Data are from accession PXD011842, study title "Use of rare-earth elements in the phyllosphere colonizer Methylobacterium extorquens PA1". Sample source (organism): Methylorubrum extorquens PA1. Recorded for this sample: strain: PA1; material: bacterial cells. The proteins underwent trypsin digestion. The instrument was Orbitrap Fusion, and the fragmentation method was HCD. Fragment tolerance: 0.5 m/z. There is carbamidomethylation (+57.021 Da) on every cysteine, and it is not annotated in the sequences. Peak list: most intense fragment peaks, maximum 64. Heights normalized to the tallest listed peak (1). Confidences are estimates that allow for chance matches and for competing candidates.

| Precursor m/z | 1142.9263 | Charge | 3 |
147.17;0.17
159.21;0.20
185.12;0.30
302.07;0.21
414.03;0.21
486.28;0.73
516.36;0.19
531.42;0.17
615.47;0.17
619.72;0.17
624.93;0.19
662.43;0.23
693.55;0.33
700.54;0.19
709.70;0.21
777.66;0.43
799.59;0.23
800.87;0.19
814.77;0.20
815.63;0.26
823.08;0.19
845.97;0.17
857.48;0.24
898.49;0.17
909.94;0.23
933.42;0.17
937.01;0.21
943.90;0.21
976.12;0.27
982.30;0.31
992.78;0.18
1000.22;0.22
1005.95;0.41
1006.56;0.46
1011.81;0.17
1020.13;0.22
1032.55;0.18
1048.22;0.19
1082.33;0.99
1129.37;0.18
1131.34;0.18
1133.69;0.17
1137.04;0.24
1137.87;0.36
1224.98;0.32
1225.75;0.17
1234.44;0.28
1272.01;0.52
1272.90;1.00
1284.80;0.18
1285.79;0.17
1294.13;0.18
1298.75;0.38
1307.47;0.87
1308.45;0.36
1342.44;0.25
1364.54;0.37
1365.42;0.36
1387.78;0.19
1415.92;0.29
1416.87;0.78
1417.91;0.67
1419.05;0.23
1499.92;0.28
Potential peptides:
1. AIWDITGKGNDVDIVFEHPGEATFPVSTLVAK, probability 0.90
Formula: C157H240N38O48 | Theoretical neutral mass: 3425.7507 Da | Backbone bonds with an ion: 14 of 31 | Protein: Alcohol dehydrogenase (adhA, Q49134) | Location: 292-323 | Neutral mass: 3425.757 Da
Peak annotations:
147.17	y1
159.21	immonium W
185.12	b2
486.28	b4
531.42	y5
693.55	b13^2
700.54	b6 or y7-17
777.66	y15^2
799.59	b15^2
814.77	y8
857.48	a8
909.94	y26^3
943.90	y27^3
1000.22	b28^3
1005.95	b18^2
1133.69	y11
1137.04	prec-18^3
1272.01	y24^2
1307.47	b24^2
1364.54	y26^2
1416.87	y14
1417.91	y14 M+1